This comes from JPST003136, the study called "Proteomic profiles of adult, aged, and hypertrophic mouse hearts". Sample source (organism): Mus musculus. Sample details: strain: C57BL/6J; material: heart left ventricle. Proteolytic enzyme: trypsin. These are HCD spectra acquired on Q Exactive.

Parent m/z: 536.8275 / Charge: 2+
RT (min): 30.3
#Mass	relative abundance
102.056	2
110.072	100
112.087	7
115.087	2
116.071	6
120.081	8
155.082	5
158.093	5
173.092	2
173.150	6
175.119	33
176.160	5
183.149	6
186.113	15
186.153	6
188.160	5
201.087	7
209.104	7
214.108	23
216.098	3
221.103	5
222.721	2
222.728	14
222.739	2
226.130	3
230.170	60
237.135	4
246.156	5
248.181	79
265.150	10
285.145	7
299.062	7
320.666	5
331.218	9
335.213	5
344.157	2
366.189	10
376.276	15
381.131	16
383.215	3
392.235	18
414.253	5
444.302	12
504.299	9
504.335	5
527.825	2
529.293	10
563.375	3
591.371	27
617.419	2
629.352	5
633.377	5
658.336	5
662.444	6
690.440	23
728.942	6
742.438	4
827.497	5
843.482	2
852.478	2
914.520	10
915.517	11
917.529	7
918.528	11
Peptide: (tmt)-TLFVHAR - almost certain
PTMs: a TMT 6/10/11-plex tag on the N-terminus
Molecular formula: C47[13C]4H82N13[15N]O11
Theoretical neutral mass: 1071.6392 Da
Intensity explained: 47%
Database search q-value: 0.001
Residues whose order the peaks leave open: none
Peak annotations: y1 175.119, y2 246.156, y3 383.215, y5 629.352, y6 742.438, b1 331.218, b2 444.302, b3 591.371, b4 690.440, b5 827.497, b5^2 414.253, y1-NH3 158.093, y3-NH3 366.189, a3 563.375, a4 662.444, p-H2O^2 527.825, immonium H 110.072, immonium R-NH3 112.087, immonium F 120.081, whole tag 230.170